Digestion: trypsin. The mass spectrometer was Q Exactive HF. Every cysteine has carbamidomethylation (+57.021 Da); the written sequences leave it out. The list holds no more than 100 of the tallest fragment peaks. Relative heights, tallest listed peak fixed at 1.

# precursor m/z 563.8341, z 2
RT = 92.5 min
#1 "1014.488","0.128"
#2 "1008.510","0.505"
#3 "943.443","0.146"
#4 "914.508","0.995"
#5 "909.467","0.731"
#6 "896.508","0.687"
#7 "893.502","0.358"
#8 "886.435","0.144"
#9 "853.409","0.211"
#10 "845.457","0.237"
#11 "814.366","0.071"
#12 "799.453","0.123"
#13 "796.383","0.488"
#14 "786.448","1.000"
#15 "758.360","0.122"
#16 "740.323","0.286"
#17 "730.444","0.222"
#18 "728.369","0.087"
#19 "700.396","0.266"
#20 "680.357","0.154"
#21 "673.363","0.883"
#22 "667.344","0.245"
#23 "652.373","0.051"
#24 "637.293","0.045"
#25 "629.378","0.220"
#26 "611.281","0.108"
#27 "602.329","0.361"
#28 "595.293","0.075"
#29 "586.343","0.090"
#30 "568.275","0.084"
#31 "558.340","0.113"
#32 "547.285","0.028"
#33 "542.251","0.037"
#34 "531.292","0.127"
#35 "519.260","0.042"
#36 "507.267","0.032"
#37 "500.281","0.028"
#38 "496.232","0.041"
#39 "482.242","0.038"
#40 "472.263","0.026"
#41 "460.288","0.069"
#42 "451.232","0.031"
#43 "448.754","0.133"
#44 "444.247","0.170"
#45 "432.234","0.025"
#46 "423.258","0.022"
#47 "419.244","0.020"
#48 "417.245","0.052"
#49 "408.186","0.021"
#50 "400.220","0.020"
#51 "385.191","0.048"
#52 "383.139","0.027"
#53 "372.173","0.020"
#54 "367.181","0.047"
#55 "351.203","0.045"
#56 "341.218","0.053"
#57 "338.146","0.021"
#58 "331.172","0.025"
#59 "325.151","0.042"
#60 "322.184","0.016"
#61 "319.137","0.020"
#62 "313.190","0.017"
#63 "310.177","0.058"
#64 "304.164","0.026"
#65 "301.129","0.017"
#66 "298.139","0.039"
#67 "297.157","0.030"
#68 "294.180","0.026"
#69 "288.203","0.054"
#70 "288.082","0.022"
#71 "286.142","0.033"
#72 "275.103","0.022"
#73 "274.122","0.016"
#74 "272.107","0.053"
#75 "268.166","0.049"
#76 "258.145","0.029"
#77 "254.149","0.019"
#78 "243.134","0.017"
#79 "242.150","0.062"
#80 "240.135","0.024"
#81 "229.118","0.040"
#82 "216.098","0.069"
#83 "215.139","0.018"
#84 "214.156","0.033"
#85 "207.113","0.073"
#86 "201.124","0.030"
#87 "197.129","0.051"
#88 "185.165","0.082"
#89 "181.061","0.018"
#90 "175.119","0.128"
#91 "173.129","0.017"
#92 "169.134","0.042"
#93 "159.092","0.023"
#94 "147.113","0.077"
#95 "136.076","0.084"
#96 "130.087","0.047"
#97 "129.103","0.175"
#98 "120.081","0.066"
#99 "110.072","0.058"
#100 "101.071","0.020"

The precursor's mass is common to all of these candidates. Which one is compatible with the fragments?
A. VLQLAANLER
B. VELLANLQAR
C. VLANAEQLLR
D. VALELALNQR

Best fit: A
Matched b and y fragment ions: 9 for A, 2 for B, 3 for C and 1 for D.

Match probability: 99%
Interpreted peaks: Imm-Q at 101.071; y1+ at 175.119; a2+ at 185.165; y2+ at 304.164; QLA internal at 313.190; b3+ at 341.218; y3-NH3+ at 400.220; y3+ at 417.245; y8-H2O++ at 448.754; y4+ at 531.292; y5+ at 602.329; y6+ at 673.363; y7+ at 786.448; y8+ at 914.508